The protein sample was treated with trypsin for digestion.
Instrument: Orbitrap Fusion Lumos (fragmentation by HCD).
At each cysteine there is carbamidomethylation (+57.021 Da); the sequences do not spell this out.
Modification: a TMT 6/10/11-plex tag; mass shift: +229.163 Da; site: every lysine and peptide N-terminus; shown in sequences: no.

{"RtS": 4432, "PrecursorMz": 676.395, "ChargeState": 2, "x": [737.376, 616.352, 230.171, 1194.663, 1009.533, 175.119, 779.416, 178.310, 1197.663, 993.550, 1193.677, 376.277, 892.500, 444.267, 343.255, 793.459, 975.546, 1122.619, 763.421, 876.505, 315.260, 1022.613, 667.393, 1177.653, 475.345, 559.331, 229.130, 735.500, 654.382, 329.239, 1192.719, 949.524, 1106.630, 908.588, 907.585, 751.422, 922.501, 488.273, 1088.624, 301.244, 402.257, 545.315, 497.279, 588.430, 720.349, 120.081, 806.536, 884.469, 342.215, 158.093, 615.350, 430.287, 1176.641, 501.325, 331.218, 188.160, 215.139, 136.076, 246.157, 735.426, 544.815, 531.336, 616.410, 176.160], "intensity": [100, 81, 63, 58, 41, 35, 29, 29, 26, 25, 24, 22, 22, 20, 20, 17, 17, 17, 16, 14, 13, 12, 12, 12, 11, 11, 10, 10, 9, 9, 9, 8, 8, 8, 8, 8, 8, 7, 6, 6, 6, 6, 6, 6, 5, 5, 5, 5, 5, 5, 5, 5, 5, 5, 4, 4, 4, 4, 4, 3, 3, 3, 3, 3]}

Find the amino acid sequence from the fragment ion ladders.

For precursor m/z 676.395 and charge 2+: neutral mass 1350.775 Da.

In the y series, reading runs from the C-terminus and begins at water plus a proton (19.018):
y1 175.119: +156.101 = R
y2 246.157: +71.038 = A
y ion 793.459: +547.302 = a gap of unknown composition
y ion 922.501: +129.042 = E
y ion 1009.533: +87.032 = S
MH+ - last y ion: 342.25 = L/I with the terminal +229.16

b ions in order from the N-terminus, measured from a proton (1.007):
b1 343.255: +342.248 = L/I with the terminal +229.16
b2 430.287: +87.032 = S
b3 559.331: +129.044 = E
b4 616.352: +57.021 = G
b5 779.416: +163.064 = Y
b6 892.500: +113.084 = L/I
b7 993.550: +101.050 = T
b8 1106.630: +113.080 = L/I
The whole peptide (MH+ - H2O) lies 227.14 above the last b ion, matching a gap, perhaps A + R, or L/I + N, or Q + V

The matching peptide is LSEGYLTLAR; 1350.771 Da is its calculated mass. The steps do not tell L from I, so the letters chosen there are not shown by the ladders.

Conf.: 0.99
Ion assignments:
b4 616.352
cleaved tag 230.171
y9 1009.533
y1 175.119
b5 779.416
b7 993.550
b6 892.500
b1 343.255
y7 793.459
b7-H2O 975.546
a1 315.260
prec-H2O^2 667.393
b3 559.331
y2-NH3 229.130
b8 1106.630
a5 751.422
y8 922.501
b8-H2O 1088.624
y3-NH3 342.215
y1-NH3 158.093
b2 430.287
internal LT 215.139
imm. Y 136.076
y2 246.157
a3 531.336
Probable co-eluting peptide: VDTAFIVK (2+), giving y1 376.277, b2 444.267, y2 475.345, b3 545.315, y3 588.430, y4 735.500, b5 763.421, y5 806.536, b6 876.505, y6 907.585, y7 1022.613